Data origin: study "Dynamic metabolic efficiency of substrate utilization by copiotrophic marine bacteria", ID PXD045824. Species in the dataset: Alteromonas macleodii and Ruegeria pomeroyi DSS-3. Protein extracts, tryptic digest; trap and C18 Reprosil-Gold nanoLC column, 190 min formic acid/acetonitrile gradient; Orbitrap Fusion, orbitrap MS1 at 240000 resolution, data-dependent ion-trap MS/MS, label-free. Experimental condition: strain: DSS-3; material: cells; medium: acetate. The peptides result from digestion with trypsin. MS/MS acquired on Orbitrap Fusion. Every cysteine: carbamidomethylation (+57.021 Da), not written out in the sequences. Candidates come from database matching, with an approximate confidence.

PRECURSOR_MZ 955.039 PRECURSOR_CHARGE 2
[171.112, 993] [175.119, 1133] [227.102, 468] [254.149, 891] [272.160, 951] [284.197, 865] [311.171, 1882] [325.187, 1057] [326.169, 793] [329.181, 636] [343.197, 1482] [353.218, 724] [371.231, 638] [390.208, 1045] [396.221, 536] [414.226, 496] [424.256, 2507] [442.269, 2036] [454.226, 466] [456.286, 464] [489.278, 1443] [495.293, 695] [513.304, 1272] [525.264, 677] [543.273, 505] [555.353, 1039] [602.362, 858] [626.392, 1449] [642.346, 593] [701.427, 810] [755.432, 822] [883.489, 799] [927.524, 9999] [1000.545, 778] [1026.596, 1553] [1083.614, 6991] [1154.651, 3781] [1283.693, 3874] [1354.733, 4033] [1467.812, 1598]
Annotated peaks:
m/z 175.119: y1 +R
m/z 390.208: y3 +TN
m/z 489.278: y4 +V
m/z 602.362: y5 +I
m/z 701.427: y6 +V
m/z 927.524: y8 +PE
m/z 1026.596: y9 +V
m/z 1083.614: y10 +G
m/z 1154.651: y11 +A
m/z 1283.693: y12 +E
m/z 642.346: y12++
m/z 1354.733: y13 +A
m/z 1467.812: y14 +L
m/z 171.112: b2 +AV
m/z 284.197: b3 +I
m/z 371.231: b4 +S
m/z 442.269: b5 +A
m/z 555.353: b6 +L
m/z 626.392: b7 +A
m/z 755.432: b8 +E
m/z 883.489: b10 +AG
m/z 353.218: b4-H2O
m/z 424.256: b5-H2O
m/z 227.102: internal-PE
m/z 254.149: internal-GVP
m/z 272.160: internal-ISA
m/z 325.187: internal-AGVP
m/z 326.169: internal-VPE
m/z 343.197: internal-SALA
Proposed peptide: AVISALAEAGVPEVIVTNR (prob. 99%)
Formula: C84H145N23O27; Intensity explained: 87%; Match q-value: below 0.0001; Source protein: Shikimate dehydrogenase (NADP(+)) (aroE, Q5LLN1); Position in protein: 140-158